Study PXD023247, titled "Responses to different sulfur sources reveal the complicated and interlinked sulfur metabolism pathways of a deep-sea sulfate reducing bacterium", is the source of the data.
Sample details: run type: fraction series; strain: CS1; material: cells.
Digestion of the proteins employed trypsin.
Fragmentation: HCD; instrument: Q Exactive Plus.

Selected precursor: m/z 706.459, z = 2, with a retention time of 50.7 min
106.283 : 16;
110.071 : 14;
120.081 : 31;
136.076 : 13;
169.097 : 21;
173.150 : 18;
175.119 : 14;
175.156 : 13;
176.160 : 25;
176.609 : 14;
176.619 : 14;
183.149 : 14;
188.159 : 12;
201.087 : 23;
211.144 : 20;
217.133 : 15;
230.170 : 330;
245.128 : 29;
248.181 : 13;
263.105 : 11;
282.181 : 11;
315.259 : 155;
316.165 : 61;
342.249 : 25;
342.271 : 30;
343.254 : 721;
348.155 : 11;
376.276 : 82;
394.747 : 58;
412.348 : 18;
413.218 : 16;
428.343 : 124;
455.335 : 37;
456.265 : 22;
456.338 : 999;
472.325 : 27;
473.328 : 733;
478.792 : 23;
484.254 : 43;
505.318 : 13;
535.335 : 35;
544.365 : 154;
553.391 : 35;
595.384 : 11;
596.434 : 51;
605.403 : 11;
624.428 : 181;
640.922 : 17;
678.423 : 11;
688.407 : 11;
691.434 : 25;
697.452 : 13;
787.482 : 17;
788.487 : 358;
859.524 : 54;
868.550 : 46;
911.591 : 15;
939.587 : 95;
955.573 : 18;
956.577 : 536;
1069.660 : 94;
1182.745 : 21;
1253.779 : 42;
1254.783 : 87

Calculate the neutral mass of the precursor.
Result 1410.903 Da; calc: (m/z − 1.00728) × 2.

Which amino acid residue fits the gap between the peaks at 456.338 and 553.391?
The step is 97.053; proline (P) has residue mass 97.053 and matches it.

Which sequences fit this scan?
[+229.1629]-LLPAPFAPK[+229.1629] (99%)

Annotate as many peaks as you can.
120.081 [imm. F]; 169.097 [internal PA]; 183.149 [internal LP-CO]; 211.144 [internal LP]; 217.133 [internal PF-CO]; 230.170 [intact tag]; 245.128 [internal PF]; 282.181 [internal LPA]; 315.259 [a1]; 316.165 [internal APF]; 343.254 [b1]; 376.276 [y1]; 394.747 [y5++]; 413.218 [internal PAPF]; 428.343 [a2]; 456.338 [b2]; 473.328 [y2]; 478.792 [y7++]; 484.254 [internal PAPFA]; 535.335 [y8++]; 544.365 [y3]; 553.391 [b3]; 596.434 [a4]; 624.428 [b4]; 691.434 [y4]; 697.452 [parent-H2O++]; 788.487 [y5]; 859.524 [y6]; 868.550 [b6]; 911.591 [a7]; 939.587 [b7]; 956.577 [y7]; 1069.660 [y8]

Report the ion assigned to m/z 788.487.
The peak at m/z 788.487 is the ion y5, which here means the last 5 residues (PFAPK), charge 1+.

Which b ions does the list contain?
b1, b2, b3, b4, b6 and b7.

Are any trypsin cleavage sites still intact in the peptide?
No missed sites.

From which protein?
Alpha-2-macroglobulin family protein (E8L03_03960, A0ABX6NE97), residues 749 to 757; number of other genes with the same peptide: 1.